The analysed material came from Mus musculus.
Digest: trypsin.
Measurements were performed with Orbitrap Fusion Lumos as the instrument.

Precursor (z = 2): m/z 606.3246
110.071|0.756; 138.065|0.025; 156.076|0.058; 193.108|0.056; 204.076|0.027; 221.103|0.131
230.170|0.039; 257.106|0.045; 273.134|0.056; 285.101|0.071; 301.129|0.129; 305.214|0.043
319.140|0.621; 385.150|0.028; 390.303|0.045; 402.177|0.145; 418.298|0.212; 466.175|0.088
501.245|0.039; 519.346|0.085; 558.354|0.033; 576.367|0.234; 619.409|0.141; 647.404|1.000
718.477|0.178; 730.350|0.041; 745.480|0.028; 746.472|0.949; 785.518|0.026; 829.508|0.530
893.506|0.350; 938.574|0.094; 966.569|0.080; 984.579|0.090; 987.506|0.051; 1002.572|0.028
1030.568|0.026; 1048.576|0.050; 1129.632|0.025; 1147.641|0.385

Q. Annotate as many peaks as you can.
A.
mz,ion
319.140,y2 +HY
466.175,y3 +M(ox)
418.298,b1 +(tmtpro)-L
519.346,b2 +T
576.367,b3 +G
647.404,b4 +A
746.472,b5 +V
893.506,b6 +M(ox)
1030.568,b7 +H
301.129,y2-H2O
402.177,y3-CH4SO
501.245,y4-CH4SO
730.350,y7-CH4SO
558.354,b3-H2O
829.508,b6-CH4SO
966.569,b7-CH4SO
390.303,a1
619.409,a4
718.477,a5
1002.572,a7
257.106,M(ox)H-CO internal
285.101,M(ox)H internal
110.071,imm. H
305.214,tag ion

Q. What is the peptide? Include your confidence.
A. (tmtpro)-LTGAVM(ox)HY
Chance of being right: 0.99

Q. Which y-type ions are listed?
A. y2 and y3.

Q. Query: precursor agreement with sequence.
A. The theoretical m/z is 606.3243, which gives an error of +0.5 ppm.

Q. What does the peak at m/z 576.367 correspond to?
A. The peak at m/z 576.367 comes from b3, that is, the first 3 residues (LTG), charge 1+.